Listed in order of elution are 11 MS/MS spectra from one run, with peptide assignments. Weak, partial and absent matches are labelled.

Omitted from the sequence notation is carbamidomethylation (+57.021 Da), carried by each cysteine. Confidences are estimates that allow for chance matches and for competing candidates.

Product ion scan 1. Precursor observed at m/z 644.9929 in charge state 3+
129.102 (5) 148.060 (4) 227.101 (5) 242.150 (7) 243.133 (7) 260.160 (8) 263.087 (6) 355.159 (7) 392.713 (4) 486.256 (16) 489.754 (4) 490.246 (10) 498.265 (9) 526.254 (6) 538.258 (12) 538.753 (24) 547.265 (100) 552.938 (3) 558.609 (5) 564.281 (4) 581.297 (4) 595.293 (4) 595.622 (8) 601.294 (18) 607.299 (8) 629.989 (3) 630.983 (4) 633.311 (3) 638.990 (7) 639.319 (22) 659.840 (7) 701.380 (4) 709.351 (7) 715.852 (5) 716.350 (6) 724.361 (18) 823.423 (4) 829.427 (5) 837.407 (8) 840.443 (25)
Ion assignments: 260.160 [y(2)], 486.256 [y(4)], 840.443 [y(7)], 392.713 [b(6)^2], 489.754 [b(8)^2], 547.265 [b(9)^2], 659.840 [b(11)^2], 724.361 [b(12)^2], 837.407 [b(14)^2], 242.150 [y(2)-H2O], 243.133 [y(2)-NH3], 823.423 [b(7)-H2O], 538.258 [b(9)-H2O^2], 538.753 [b(9)-NH3^2], 715.852 [b(12)-NH3^2], 638.990 [precursor-H2O^3], 639.319 [precursor-NH3^3], 227.101 [EP internal], 355.159 [PEQ internal], 709.351 [PKEPEQ internal], 716.350 [b(12)-NH3^2+i]
Likeliest peptide: RRRGEEGHDPKEPEQL
ID confidence: fairly confident

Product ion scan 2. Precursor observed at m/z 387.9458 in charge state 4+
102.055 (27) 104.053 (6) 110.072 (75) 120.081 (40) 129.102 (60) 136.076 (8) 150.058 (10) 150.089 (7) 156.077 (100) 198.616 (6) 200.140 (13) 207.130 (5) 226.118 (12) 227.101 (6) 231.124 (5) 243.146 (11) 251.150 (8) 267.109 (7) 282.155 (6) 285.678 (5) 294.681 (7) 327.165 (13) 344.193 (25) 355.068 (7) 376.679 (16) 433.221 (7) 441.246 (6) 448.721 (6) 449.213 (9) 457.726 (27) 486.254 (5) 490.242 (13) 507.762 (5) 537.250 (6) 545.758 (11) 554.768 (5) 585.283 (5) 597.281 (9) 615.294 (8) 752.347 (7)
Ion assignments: 156.077 [y(1)], 486.254 [y(4)], 615.294 [y(5)], 752.347 [y(6)], 376.679 [y(6)^2], 433.221 [y(7)^2], 490.242 [y(8)^2], 327.165 [y(8)^3], 554.768 [y(9)^2], 243.146 [b(2)], 344.193 [b(3)], 441.246 [b(4)], 597.281 [y(5)-H2O], 545.758 [y(9)-H2O^2], 226.118 [b(2)-NH3], 200.140 [AK internal], 227.101 [PE internal], 251.150 [LH internal], 267.109 [HE internal], 102.055 [imm(E)], 104.053 [imm(M)], 110.072 [imm(H)]
Likeliest peptide: KNTPENLHEMAKH
ID confidence: confident

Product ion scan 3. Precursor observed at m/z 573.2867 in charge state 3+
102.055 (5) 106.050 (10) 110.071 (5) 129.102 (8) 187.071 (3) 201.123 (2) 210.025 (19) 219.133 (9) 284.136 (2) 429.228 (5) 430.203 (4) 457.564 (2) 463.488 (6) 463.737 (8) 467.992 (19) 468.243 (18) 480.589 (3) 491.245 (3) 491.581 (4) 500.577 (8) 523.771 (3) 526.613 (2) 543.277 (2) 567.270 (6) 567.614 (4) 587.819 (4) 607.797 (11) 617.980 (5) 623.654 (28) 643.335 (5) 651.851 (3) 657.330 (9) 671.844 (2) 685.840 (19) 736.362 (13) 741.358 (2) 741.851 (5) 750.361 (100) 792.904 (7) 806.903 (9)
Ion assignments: 106.050 [y(1)], 219.133 [y(2)], 543.277 [b(10)^2], 607.797 [b(11)^2], 657.330 [b(12)^2], 685.840 [b(13)^2], 750.361 [b(14)^2], 806.903 [b(15)^2], 201.123 [y(2)-H2O], 741.358 [b(14)-H2O^2], 741.851 [b(14)-NH3^2], 567.614 [precursor-NH3^3], 187.071 [GE internal], 430.203 [SRGE internal], 102.055 [imm(E)]
Likeliest peptide: RQEKGGSRGEEVGELS
ID confidence: fairly confident

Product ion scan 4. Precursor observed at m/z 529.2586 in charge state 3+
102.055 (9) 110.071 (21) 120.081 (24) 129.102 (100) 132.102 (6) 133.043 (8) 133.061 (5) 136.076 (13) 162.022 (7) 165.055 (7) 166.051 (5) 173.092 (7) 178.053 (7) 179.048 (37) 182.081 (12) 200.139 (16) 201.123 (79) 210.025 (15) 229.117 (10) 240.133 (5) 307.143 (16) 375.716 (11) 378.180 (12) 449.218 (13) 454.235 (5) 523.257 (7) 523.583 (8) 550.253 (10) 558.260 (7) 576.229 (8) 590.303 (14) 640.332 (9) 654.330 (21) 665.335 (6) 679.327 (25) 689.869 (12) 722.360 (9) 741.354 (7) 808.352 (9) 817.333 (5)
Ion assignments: 179.048 [y(1)], 307.143 [y(2)], 378.180 [y(3)], 449.218 [y(4)], 808.352 [y(7)], 558.260 [y(10)^2], 679.327 [y(12)^2], 229.117 [b(2)], 665.335 [b(6)], 454.235 [b(8)^2], 590.303 [b(5)-H2O], 201.123 [a(2)], 523.257 [precursor-H2O^3], 523.583 [precursor-NH3^3], 173.092 [TA internal], 200.139 [AK internal], 102.055 [imm(E)], 110.071 [imm(H)], 133.043 [imm(C(cam))]
Likeliest peptide: DINKHGLEETAAKC
ID confidence: confident

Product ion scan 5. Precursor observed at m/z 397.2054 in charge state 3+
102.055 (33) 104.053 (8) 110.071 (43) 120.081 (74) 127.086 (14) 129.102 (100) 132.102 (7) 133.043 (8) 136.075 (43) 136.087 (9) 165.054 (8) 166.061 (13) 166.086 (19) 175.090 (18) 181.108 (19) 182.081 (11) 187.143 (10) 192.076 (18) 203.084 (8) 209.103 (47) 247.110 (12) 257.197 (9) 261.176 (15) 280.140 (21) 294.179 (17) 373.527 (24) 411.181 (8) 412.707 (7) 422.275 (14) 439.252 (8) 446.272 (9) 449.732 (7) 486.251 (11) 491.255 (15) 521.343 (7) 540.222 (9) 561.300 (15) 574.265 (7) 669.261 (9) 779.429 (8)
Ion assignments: 166.086 [y(1)], 294.179 [y(2)], 422.275 [y(3)], 521.343 [y(4)], 261.176 [y(4)^2], 779.429 [y(6)], 491.255 [y(8)^2], 373.527 [y(9)^3], 209.103 [b(2)], 280.140 [b(3)], 411.181 [b(4)], 540.222 [b(5)], 669.261 [b(6)], 181.108 [a(2)], 175.090 [AM-CO internal], 203.084 [AM internal], 257.197 [KK internal], 486.251 [EEVK internal], 102.055 [imm(E)], 104.053 [imm(M)], 110.071 [imm(H)], 120.081 [imm(F)]
Likeliest peptide: AHAMEEVKKF
ID confidence: confident

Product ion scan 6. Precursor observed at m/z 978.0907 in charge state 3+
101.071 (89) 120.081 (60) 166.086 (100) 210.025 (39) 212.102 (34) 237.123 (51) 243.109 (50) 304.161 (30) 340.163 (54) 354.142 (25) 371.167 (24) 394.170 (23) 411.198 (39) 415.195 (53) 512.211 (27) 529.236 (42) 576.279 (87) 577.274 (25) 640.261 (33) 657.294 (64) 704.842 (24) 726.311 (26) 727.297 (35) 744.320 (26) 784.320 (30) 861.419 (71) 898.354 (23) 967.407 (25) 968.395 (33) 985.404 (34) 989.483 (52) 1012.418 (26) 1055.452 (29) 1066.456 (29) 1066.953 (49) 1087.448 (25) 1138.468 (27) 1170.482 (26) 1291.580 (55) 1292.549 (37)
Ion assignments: 166.086 [y(1)], 237.123 [y(2)], 576.279 [y(5)], 861.419 [y(7)], 989.483 [y(8)], 1291.580 [y(11)], 1066.456 [y(19)^2], 1138.468 [y(21)^2], 415.195 [b(4)], 529.236 [b(5)], 657.294 [b(6)], 744.320 [b(7)], 512.211 [b(5)-NH3], 640.261 [b(6)-NH3], 726.311 [b(7)-H2O], 727.297 [b(7)-NH3], 784.320 [b(8)-NH3], 967.407 [b(10)-H2O], 968.395 [b(10)-NH3], 1170.482 [b(22)-NH3^2], 212.102 [PN internal], 243.109 [QN internal], 340.163 [PNQ internal], 371.167 [QQN internal], 411.198 [PNQA internal], 101.071 [imm(Q)], 120.081 [imm(F)], 1066.953 [y(19)^2+i]
Likeliest peptide: ASQQNQSGPSGNN(deam)QNQGNMQREPNQAF
ID confidence: doubtful
Runners-up: ASQQNQSGPSGN(deam)NQNQGNMQREPNQAF [doubtful]; ASQQNQSGPSGNNQN(deam)QGNMQREPNQAF [doubtful]; ASQQNQSGPSGNNQ(deam)NQGNMQREPNQAF [doubtful]
Localization is not certain.

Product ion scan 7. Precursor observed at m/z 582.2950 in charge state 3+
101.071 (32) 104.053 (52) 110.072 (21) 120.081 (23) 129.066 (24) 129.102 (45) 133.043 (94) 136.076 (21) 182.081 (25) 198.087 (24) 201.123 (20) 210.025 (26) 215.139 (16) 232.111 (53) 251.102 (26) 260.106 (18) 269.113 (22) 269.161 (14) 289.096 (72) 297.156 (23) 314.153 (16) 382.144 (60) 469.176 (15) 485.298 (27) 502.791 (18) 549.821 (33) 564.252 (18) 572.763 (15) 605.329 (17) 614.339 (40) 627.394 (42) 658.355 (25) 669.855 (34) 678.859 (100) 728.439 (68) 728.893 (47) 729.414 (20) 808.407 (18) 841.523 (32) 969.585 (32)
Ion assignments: 627.394 [y(6)], 728.439 [y(7)], 841.523 [y(8)], 969.585 [y(10)], 485.298 [y(10)^2], 549.821 [y(11)^2], 614.339 [y(12)^2], 678.859 [y(13)^2], 808.407 [y(15)^2], 129.066 [b(2)], 289.096 [b(3)], 605.329 [y(12)-H2O^2], 669.855 [y(13)-H2O^2], 101.071 [a(2)], 215.139 [LT internal], 232.111 [CV-CO internal], 260.106 [CV internal], 133.043 [imm(C(cam))]
Likeliest peptide: GACVEEEGALTGGPKRL isolated at M+1
ID confidence: confident

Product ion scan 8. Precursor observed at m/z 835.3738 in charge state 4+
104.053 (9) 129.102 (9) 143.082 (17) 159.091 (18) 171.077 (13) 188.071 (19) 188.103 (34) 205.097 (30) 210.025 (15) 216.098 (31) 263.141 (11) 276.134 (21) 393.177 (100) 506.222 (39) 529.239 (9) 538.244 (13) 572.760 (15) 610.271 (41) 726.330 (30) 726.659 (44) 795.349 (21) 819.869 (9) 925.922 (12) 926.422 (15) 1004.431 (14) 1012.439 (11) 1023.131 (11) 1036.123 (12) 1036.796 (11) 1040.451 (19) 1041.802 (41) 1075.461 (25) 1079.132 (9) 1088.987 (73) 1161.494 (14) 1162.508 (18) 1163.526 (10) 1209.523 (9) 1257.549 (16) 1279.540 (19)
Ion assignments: 205.097 [y(1)], 610.271 [y(6)], 795.349 [y(8)], 1209.523 [y(13)], 925.922 [y(18)^2], 1040.451 [y(21)^2], 1088.987 [y(22)^2], 726.330 [y(22)^3], 1041.802 [y(32)^3], 216.098 [b(2)], 538.244 [b(11)^2], 1162.508 [b(12)], 529.239 [b(11)-H2O^2], 572.760 [b(12)-H2O^2], 188.103 [a(2)], 159.091 [imm(W)], 726.659 [y(22)^3+i], 926.422 [y(18)^2+i]
Likeliest peptide: NTGGSRYPGQGSPGGN(deam)RYPPQGGGGWGQPHGGGW
ID confidence: leaning
Runners-up: NTGGSRYPGQGSPGGNRYPPQ(deam)GGGGWGQPHGGGW [doubtful]
Localization is not certain.

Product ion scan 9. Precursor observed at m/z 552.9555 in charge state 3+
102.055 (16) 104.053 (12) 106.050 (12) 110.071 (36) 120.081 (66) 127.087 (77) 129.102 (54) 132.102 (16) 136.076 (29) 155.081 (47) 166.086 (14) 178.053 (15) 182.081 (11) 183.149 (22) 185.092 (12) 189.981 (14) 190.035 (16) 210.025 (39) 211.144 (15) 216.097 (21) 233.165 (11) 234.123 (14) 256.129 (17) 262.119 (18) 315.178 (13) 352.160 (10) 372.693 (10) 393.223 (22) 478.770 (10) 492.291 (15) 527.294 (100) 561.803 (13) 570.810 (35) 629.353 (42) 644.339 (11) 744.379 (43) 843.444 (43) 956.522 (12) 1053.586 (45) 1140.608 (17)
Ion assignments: 166.086 [y(1)], 393.223 [y(3)], 492.291 [y(4)], 629.353 [y(5)], 315.178 [y(5)^2], 744.379 [y(6)], 372.693 [y(6)^2], 843.444 [y(7)], 956.522 [y(8)], 478.770 [y(8)^2], 1053.586 [y(9)], 527.294 [y(9)^2], 1140.608 [y(10)], 570.810 [y(10)^2], 644.339 [y(11)^2], 155.081 [b(2)], 256.129 [b(3)], 561.803 [y(10)-H2O^2], 352.160 [b(4)-H2O], 127.087 [a(2)], 183.149 [PI-CO internal], 185.092 [SP internal], 211.144 [PI internal], 216.097 [TN internal], 234.123 [NF-CO internal], 262.119 [NF internal], 110.071 [imm(H)], 120.081 [imm(F)]
Likeliest peptide: GPTNFSPIVN(deam)HVARF
ID confidence: confident

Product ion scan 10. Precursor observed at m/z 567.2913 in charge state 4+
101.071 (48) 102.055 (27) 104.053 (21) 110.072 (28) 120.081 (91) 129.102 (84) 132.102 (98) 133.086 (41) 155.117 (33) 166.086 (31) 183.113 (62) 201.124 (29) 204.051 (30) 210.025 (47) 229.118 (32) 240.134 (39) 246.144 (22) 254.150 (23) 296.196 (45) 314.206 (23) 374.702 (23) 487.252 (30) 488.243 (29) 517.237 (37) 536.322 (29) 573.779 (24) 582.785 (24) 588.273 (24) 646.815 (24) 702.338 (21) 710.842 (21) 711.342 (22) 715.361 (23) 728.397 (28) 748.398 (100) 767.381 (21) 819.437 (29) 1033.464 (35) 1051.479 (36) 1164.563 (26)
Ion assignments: 132.102 [y(1)], 246.144 [y(2)], 1051.479 [b(8)], 1164.563 [b(9)], 582.785 [b(9)^2], 646.815 [b(10)^2], 710.842 [b(11)^2], 767.381 [b(12)^2], 229.118 [y(2)-NH3], 715.361 [y(7)-NH3], 240.134 [b(2)-H2O], 1033.464 [b(8)-H2O], 517.237 [b(8)-H2O^2], 573.779 [b(9)-H2O^2], 702.338 [b(11)-NH3^2], 102.055 [a(1)], 101.071 [imm(Q)], 104.053 [imm(M)], 120.081 [imm(F)], 711.342 [b(11)^2+i]
Likeliest peptide: EKEKFEEMIQQIKETGANL isolated at M+1
ID confidence: fairly confident

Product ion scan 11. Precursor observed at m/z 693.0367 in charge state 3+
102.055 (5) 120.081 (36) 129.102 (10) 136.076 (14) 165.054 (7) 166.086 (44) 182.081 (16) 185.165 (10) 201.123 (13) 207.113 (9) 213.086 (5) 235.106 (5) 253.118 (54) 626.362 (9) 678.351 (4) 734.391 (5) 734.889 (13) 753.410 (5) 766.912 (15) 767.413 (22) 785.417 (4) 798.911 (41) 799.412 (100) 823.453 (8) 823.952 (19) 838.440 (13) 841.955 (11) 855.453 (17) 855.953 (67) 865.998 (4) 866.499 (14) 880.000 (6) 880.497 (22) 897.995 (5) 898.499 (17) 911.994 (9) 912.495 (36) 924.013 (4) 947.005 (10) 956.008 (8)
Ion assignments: 166.086 [y(1)], 253.118 [y(2)], 626.362 [b(6)], 838.440 [b(8)], 734.391 [b(14)^2], 798.911 [b(15)^2], 855.453 [b(16)^2], 911.994 [b(17)^2], 235.106 [y(2)-H2O], 120.081 [b(2)-NH3^2], 947.005 [b(18)-NH3^2], 102.055 [imm(E)], 734.889 [b(14)^2+i], 799.412 [b(15)^2+i], 855.953 [b(16)^2+i], 912.495 [b(17)^2+i]
Likeliest peptide: VREVAAPDVGRM(ox)GIEILSF isolated at M+2
ID confidence: fairly confident

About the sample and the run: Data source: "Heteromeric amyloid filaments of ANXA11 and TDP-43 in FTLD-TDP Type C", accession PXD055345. The sample comes from Homo sapiens. Sample conditions: material: prefrontal cortex, sarkosyl-insoluble filament extract; clinical group: FTLD-TDP type C; extract: sarkosyl-insoluble, chymotrypsin digest; fraction: 1. Cleaved with chymotrypsin. Tandem mass spectra were obtained on Q Exactive Plus by means of HCD fragmentation.